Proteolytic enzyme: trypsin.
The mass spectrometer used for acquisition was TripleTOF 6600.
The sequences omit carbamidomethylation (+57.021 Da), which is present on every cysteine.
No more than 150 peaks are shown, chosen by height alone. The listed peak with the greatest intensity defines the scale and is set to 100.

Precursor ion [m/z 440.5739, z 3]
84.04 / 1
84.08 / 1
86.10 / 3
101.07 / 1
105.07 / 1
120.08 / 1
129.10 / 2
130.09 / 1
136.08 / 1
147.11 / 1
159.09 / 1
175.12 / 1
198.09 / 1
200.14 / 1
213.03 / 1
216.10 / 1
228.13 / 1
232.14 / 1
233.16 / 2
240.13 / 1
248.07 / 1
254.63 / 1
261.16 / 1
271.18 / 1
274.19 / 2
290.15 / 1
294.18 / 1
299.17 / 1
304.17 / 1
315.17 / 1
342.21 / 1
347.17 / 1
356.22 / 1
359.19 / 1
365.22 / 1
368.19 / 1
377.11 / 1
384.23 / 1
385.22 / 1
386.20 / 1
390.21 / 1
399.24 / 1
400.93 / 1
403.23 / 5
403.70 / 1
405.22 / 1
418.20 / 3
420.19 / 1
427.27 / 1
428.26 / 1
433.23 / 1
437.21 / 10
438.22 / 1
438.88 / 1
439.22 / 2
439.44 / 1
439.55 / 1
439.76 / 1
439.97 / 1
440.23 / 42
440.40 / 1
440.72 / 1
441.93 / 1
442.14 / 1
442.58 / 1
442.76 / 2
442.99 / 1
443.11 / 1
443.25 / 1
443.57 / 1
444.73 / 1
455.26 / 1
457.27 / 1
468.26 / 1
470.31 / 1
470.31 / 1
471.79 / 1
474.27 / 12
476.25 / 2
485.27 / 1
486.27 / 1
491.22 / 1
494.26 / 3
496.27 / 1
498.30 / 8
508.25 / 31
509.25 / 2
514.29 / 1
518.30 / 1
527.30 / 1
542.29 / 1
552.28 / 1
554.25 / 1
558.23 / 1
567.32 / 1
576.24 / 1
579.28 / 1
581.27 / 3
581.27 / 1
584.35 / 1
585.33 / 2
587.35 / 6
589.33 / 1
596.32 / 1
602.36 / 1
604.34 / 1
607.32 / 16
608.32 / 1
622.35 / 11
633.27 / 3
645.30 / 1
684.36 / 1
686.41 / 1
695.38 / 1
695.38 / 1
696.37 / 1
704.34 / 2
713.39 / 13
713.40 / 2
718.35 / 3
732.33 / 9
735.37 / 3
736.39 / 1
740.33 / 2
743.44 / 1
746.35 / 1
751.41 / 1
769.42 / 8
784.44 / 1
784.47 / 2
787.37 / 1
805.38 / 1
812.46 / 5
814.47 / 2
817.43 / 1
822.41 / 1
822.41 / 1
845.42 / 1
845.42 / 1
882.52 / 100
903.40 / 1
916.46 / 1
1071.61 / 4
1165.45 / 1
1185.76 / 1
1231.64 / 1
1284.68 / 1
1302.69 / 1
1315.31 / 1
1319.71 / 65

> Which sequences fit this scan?
1. AKAAGVSQVAFDR (0.99)

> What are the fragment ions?
imm. Q-NH3 = 84.04 | imm. K-NH3 = 84.08 | imm. Q = 101.07 | imm. F = 120.08 | y1 = 175.12 | b2 = 200.14 | internal AGV = 228.13 | y4²⁺ = 254.63 | b3 = 271.18 | y2 = 290.15 | internal QVA = 299.17 | y5²⁺ = 304.17 | internal VSQ = 315.17 | b4 = 342.21 | y6-H2O²⁺ = 359.19 | y6²⁺ = 368.19 | internal SQVA = 386.20 | b5 = 399.24 | y3-NH3 = 420.19 | y3 = 437.21 | y3 iso1 = 438.22 | a6 = 470.31 | y4-NH3 = 491.22 | b6 = 498.30 | y4 = 508.25 | y4 iso1 = 509.25 | y11-NH3²⁺ = 552.28 | b7-H2O = 567.32 | b7 = 585.33 | y5 = 607.32 | y5 iso1 = 608.32 | b8-H2O = 695.38 | b8-NH3 = 696.37 | b8 = 713.39 | y6-NH3 = 718.35 | y6 = 735.37 | a9 = 784.47 | y7-NH3 = 805.38 | b9 = 812.46 | y7 = 822.41 | y12-NH3 = 1231.64 | precursor = 1319.71